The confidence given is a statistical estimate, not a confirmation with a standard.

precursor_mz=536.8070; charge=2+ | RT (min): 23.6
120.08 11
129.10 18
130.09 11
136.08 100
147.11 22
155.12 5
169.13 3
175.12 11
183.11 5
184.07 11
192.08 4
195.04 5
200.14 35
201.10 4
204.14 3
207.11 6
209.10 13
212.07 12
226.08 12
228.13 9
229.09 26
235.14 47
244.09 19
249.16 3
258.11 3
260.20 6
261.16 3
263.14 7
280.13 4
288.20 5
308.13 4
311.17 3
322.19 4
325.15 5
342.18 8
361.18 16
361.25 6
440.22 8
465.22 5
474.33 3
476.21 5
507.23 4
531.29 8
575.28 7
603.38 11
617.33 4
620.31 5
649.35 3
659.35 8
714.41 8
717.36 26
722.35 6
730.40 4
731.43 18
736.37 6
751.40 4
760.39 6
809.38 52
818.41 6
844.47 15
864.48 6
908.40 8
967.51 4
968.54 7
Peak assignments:
147.11,y1
260.20,y2
361.25,y3
474.33,y4
603.38,y5
731.43,y6
229.09,b2
342.18,b3
129.10,y1-H2O
130.09,y1-NH3
714.41,y6-NH3
212.07,b2-NH3
325.15,b3-NH3
201.10,a2
What it could be:
- NNIQEITIK (prob. 0.99)
Modifications: none
Elemental formula: C46H81N13O16
Theoretical neutral mass: 1071.5924 Da
Mass error: +6.5 ppm
Intensity explained: 22%
Bonds covered: 7 of 8
Measured neutral mass: 1071.599 Da
Order not shown by the fragments: none
Apparently also in the isolation window: NNVHIASLTQNEIR (3+, m/z 536.96): y1 175.12, y2 288.20, b4 465.22, y4 531.29, b6 649.35, y5 659.35, y6 760.39

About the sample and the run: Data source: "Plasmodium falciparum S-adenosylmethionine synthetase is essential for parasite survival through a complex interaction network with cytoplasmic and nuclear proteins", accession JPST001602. Sample details: organism: Plasmodium falciparum; strain: NF54; extract: streptavidin pull-down of biotinylated proteins; method: nanoLC-MS/MS Orbitrap Exploris 480 DDA positive mode. The digesting enzyme was trypsin. Fragmentation = HCD.